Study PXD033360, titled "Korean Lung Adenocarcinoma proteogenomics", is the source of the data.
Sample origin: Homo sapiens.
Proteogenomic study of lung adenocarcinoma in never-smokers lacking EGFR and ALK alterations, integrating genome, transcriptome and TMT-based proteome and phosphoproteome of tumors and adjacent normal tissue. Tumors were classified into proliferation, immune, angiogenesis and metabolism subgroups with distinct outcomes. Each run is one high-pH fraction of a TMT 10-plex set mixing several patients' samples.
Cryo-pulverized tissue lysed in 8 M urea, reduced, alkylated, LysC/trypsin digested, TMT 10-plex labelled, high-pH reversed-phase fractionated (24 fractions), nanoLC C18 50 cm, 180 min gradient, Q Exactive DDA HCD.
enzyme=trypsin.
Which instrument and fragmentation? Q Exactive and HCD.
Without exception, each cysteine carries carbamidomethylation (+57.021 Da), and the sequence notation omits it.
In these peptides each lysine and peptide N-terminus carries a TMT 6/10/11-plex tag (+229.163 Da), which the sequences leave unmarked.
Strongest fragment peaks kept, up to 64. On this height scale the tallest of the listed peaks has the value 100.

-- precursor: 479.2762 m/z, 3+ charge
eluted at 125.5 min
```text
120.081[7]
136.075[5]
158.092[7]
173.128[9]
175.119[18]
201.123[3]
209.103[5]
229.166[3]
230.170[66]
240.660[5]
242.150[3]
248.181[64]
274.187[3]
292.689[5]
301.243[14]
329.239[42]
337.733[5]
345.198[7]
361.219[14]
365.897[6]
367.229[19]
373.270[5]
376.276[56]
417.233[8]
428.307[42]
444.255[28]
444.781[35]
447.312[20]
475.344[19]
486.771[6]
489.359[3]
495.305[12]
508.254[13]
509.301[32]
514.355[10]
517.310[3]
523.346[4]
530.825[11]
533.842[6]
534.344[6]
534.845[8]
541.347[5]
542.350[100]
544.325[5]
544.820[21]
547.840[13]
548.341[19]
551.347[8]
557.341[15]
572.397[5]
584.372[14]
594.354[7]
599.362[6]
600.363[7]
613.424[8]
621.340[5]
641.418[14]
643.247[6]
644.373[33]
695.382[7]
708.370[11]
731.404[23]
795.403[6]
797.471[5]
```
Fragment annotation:
y1-NH3: 158.092
y1: 175.119
intact tag: 230.170
y2: 274.187
a1: 301.243
b1: 329.239
y3: 361.219
b2: 428.307
y4-CH4SO: 444.255
y4: 508.254
a3: 514.355
b3: 542.350
y5-CH4SO: 557.341
a4: 613.424
y5: 621.340
b4: 641.418
y6-CH4SO: 644.373
y6: 708.370
y7-CH4SO: 731.404
y7: 795.403
b6-H2O: 797.471
ID: VVNVSSIM(ox)SVR
Est. probability: 99%
Formula: C58[13C]4H111N16[15N]O19S | Calculated mass: 1434.8067 Da | Precursor mass error: +0.0 ppm | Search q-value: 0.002 | Order not fixed by the main ion series: none